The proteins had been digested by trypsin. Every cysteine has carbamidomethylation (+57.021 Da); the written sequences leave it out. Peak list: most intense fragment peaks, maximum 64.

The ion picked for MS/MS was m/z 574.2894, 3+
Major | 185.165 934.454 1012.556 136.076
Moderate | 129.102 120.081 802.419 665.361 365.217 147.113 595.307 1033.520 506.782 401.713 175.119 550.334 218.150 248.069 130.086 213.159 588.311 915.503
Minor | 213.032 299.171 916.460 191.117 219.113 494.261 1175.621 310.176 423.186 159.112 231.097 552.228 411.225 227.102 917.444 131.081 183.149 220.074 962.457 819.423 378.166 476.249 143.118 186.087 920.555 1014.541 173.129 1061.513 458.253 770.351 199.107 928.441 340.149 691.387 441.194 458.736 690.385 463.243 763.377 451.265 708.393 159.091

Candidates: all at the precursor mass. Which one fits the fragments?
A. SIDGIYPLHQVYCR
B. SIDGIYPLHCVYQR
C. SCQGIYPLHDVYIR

C, which is SCQGIYPLHDVYIR.

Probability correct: 99%
Peak identities:
1012.556 y8+
136.076 Imm-Y
802.419 y6+
665.361 y5+
506.782 y8++
401.713 y6++
175.119 y1+
550.334 y4+
248.069 b2+
588.311 y9++
915.503 y7+
299.171 int(QGI)
1175.621 y9+
220.074 a2+
378.166 int(DVY)
458.253 y7++
451.265 y3+